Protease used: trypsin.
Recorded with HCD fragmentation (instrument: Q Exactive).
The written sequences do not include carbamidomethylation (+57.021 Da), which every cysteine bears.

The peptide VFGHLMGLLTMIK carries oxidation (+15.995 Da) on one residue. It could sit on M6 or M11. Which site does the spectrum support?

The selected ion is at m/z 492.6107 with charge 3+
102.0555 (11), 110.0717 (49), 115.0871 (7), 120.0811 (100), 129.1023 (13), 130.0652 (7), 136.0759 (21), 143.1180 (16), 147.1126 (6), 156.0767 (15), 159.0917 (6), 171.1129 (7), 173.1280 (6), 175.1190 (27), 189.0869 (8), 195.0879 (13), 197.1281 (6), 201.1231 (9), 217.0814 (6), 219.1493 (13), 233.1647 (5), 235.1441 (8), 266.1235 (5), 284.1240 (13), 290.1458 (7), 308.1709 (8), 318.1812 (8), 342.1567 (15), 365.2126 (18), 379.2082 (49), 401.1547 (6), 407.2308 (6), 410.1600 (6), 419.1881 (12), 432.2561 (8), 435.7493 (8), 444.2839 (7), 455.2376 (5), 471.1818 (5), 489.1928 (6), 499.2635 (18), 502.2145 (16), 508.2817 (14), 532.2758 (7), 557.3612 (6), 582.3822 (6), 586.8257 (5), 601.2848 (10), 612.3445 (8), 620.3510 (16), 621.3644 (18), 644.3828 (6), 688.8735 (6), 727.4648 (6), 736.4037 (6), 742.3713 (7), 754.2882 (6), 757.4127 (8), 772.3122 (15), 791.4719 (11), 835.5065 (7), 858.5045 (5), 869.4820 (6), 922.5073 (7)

The site is M11: VFGHLMGLLTM[+15.9949]IK. The assignment to M11 agrees with y_4 at 508.2817, y_5 at 621.3644 and y_7 at 791.4719, while the assignment to M6 does not.

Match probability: 0.99
Ions assigned: 110.0717 (immonium H) | 120.0811 (immonium F) | 129.1023 (y_1-18) | 147.1126 (y_1) | 219.1493 (a_2) | 308.1709 (int. GHL) | 342.1567 (int. FGH) | 407.2308 (y_3) | 444.2839 (y_4-64) | 455.2376 (int. FGHL) | 508.2817 (y_4) | 557.3612 (y_5-64) | 586.8257 (y_10^2) | 621.3644 (y_5) | 688.8735 (y_12^2) | 727.4648 (y_7-64) | 742.3713 (b_7) | 791.4719 (y_7) | 858.5045 (y_8-64) | 922.5073 (y_8)